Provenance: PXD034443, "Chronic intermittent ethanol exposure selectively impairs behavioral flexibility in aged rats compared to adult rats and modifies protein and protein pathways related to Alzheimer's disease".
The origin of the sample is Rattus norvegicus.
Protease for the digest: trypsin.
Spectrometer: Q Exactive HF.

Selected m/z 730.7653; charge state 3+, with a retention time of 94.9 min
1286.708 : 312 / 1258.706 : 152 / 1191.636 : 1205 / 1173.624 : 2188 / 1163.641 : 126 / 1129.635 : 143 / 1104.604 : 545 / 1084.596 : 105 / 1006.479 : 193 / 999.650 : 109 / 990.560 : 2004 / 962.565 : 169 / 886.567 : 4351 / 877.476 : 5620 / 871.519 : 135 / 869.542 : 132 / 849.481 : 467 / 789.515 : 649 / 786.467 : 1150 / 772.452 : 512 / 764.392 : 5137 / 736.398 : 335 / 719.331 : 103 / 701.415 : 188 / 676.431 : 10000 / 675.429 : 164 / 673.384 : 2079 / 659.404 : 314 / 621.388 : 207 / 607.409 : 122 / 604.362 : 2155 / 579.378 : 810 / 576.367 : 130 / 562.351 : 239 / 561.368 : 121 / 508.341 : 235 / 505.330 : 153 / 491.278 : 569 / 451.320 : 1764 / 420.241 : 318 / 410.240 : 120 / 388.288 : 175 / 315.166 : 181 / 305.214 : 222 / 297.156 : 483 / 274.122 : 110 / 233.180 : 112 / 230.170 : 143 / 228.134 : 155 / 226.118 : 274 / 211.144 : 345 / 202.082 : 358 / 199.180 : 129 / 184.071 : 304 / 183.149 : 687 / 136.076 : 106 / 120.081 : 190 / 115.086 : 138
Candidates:
1) [+304.2071]-DALC[+57.0215]LINSIPLPQK[+304.2071] - 99%
Chemical formula: C86[13C]14H170N20[15N]4O27S | Monoisotopic mass: 2189.2739 Da | Bonds covered: 13 of 13 | From protein: Vacuolar protein sorting 13 homolog C (Vps13c, A0A8I5ZMR7) | Location: 800-813
Explained peaks: [(676.431, "y3"), (877.476, "b5"), (764.392, "b4"), (886.567, "y5"), (1173.624, "b8-H2O"), (604.362, "b3"), (990.560, "b6"), (451.320, "y1"), (1191.636, "b8"), (579.378, "y2"), (183.149, "internal IP-CO"), (789.515, "y4"), (491.278, "b2"), (1104.604, "b7"), (297.156, "internal INS-H2O"), (849.481, "a5"), (202.082, "internal NS"), (211.144, "internal IP"), (736.398, "a4"), (420.241, "b1"), (659.404, "y3-NH3"), (1286.708, "b9-H2O"), (184.071, "internal NS-H2O"), (226.118, "internal PQ"), (562.351, "y2-NH3"), (305.214, "whole tag"), (315.166, "internal INS"), (962.565, "a6"), (228.134, "internal IN"), (869.542, "y5-NH3"), (576.367, "a3"), (1163.641, "a8"), (561.368, "y2-H2O"), (274.122, "internal LC[+57.0215]"), (999.650, "y6")]